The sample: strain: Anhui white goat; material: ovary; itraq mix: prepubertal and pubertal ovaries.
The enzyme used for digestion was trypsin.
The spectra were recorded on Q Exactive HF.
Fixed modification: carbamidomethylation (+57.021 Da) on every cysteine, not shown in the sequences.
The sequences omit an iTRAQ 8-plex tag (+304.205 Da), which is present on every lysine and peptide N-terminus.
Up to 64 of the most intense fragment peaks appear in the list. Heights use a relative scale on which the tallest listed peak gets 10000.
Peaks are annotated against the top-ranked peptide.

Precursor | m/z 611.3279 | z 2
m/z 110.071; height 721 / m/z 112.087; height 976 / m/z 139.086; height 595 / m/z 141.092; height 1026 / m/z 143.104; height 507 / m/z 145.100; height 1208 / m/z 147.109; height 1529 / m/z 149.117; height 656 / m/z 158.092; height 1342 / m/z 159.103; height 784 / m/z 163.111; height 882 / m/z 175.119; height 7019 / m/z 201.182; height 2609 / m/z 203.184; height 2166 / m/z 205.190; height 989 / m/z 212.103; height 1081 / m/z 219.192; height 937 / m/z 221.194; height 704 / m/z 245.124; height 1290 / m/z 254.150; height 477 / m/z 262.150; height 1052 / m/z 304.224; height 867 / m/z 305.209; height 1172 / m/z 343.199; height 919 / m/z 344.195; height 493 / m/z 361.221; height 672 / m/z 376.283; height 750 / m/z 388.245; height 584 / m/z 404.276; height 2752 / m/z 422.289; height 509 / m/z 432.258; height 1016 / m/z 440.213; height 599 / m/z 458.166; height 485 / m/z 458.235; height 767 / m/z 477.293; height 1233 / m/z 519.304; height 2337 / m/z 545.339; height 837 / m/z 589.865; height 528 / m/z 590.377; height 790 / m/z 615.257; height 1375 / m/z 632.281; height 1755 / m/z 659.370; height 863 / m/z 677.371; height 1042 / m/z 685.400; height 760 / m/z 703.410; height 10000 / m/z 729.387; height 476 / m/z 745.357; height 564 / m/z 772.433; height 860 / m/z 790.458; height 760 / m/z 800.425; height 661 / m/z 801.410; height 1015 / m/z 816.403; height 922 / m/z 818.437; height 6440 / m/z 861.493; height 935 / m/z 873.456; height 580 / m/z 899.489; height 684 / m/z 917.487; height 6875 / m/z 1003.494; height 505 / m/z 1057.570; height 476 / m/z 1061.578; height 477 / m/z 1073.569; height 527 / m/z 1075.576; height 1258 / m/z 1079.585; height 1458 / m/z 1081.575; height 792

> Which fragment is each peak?
112.087  R-NH3 immonium
158.092  y1-NH3
175.119  y1
305.209  cleaved tag
477.293  b2
590.377  b3
615.257  y5-NH3
632.281  y5
745.357  y6
816.403  y7

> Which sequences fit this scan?
1. TALPNMDR: 0.95

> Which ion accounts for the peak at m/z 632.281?
Assignment for m/z 632.281: y5, i.e. the last 5 residues (PNMDR), charge 1+.

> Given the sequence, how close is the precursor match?
Calculated m/z 611.3318 implies an error of -6.4 ppm.

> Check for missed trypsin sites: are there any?
It has none.

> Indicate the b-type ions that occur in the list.
b2 and b3.